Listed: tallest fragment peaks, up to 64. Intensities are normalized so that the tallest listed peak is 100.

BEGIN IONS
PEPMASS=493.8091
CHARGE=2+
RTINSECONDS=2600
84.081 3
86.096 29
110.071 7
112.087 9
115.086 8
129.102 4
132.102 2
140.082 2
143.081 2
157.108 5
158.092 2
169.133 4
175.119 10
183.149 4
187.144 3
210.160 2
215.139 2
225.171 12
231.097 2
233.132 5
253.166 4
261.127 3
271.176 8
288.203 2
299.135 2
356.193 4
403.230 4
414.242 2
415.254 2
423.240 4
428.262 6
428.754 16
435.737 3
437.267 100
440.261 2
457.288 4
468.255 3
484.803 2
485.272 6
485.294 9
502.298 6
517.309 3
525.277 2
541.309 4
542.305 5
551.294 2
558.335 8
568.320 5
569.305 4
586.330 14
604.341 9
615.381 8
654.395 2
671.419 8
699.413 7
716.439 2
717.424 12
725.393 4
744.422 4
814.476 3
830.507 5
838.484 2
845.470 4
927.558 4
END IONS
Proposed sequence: unknown
Precursor neutral mass: 985.604 Da
A peptide near this m/z would explain some peaks: AATEIVERV (2+, m/z 494.28): 143.08 b2, 403.23 y3, 502.30 y4, 615.38 y5, 744.42 y6, 845.47 y7

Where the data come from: Origin (species): Homo sapiens. Recorded for this sample: run type: fraction series; strain: SK-N-MC expressing HLA-A*02:01; material: cells; health: Ewing sarcoma; treatment: interferon gamma; dose: 100 IU/mL; time: 24 h; extract: HLA class I peptides (bb7.2 immunoprecipitation); fraction: 9. No protease step here; the peptides were measured undigested. Instrument used: Orbitrap Fusion. Fragmentation used: HCD.